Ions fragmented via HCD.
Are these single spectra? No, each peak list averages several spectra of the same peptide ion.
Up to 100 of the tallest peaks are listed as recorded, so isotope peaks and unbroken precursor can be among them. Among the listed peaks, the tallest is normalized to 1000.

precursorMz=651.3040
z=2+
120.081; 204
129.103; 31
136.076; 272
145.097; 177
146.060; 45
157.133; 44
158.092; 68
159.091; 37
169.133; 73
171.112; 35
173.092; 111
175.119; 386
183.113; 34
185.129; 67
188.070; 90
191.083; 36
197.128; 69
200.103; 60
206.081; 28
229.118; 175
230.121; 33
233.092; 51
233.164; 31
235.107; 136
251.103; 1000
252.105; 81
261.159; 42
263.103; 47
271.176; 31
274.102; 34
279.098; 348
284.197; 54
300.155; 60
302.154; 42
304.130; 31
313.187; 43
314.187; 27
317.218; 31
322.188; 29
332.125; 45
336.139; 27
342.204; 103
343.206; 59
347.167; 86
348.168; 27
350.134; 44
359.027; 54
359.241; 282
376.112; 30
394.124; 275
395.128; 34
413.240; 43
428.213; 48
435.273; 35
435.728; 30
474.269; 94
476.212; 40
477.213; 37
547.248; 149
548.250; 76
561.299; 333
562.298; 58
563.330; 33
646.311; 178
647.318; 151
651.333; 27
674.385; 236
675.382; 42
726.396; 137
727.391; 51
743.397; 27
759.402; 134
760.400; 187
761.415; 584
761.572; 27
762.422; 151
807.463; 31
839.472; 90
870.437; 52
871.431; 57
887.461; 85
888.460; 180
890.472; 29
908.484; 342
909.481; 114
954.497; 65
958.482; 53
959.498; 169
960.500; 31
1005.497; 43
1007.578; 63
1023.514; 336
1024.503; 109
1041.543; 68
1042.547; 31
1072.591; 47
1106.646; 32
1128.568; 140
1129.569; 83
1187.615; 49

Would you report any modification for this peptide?
No modifications to list.

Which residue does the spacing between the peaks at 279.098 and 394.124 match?
That is a gap of 115.026, so it matches aspartate (D) (residue mass 115.027).

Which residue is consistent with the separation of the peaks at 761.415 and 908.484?
The peaks are 147.069 apart, matching phenylalanine (F) with residue mass 147.068.

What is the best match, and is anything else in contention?
DYDFSISDALR (prob. 99%)

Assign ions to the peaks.
m/z 175.119: y(1) +R
m/z 359.241: y(3) +AL
m/z 474.269: y(4) +D
m/z 561.299: y(5) +S
m/z 674.385: y(6) +I
m/z 761.415: y(7) +S
m/z 908.484: y(8) +F
m/z 1023.514: y(9) +D
m/z 279.098: b(2) +DY
m/z 394.124: b(3) +D
m/z 158.092: y(1)-NH3
m/z 271.176: y(2)-NH3
m/z 890.472: y(8)-H2O
m/z 1005.497: y(9)-H2O
m/z 376.112: b(3)-H2O
m/z 251.103: a(2)
m/z 157.133: int AL-CO
m/z 185.129: int AL
m/z 235.107: int FS
m/z 263.103: int DF
m/z 274.102: int SDA
m/z 300.155: int DAL
m/z 332.125: int DFS-H2O
m/z 350.134: int DFS
m/z 120.081: immonium F
m/z 136.076: immonium Y
m/z 252.105: a(2)+i
m/z 395.128: b(3)+i
m/z 562.298: y(5)+i
m/z 675.382: y(6)+i
m/z 762.422: y(7)+i
m/z 909.481: y(8)+i
m/z 1024.503: y(9)+i

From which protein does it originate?
Isoaspartyl dipeptidase (iadA, P39377), residues 320 to 330.

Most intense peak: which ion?
The ion a(2) accounts for m/z 251.103: the first 2 residues (DY), charge 1+, minus CO.

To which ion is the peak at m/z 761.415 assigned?
Ion: y(7). m/z: 761.415. Corresponds to the last 7 residues (SISDALR), charge 1+.